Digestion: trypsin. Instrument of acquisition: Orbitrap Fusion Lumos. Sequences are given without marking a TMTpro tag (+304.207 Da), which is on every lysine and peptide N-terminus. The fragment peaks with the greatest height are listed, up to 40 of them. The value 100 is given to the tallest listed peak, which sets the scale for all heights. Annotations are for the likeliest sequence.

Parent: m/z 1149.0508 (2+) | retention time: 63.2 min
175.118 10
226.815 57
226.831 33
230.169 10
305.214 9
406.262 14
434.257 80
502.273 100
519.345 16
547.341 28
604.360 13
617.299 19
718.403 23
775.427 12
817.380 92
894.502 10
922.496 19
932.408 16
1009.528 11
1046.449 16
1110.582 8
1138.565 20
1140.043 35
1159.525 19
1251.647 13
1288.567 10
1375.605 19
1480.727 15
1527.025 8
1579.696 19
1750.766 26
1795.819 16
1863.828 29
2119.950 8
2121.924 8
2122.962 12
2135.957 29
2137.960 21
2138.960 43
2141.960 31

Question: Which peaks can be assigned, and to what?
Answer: 502.27 y4; 817.38 y7; 434.26 b1; 1140.04 parent-H2O++; 1863.83 y17; 547.34 b2; 1750.77 y16; 718.40 b4; 1138.57 b8; 1159.53 y10; 922.50 b6; 1579.70 y14; 617.30 y5; 1375.61 y12; 932.41 y8; 1795.82 b14; 1046.45 y9; 519.35 a2; 1480.73 b11; 406.26 a1; 604.36 b3; 1251.65 b9; 775.43 b5; 2122.96 b17; 1009.53 b7; 175.12 y1; 894.50 a6; 1288.57 y11; 305.21 whole tag

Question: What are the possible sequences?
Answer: EIGNGFSELNDAEDQAQR
Assignment confidence: 99%

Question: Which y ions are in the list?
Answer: y1, y4, y5, y7, y8, y9, y10, y11, y12, y14, y16 and y17.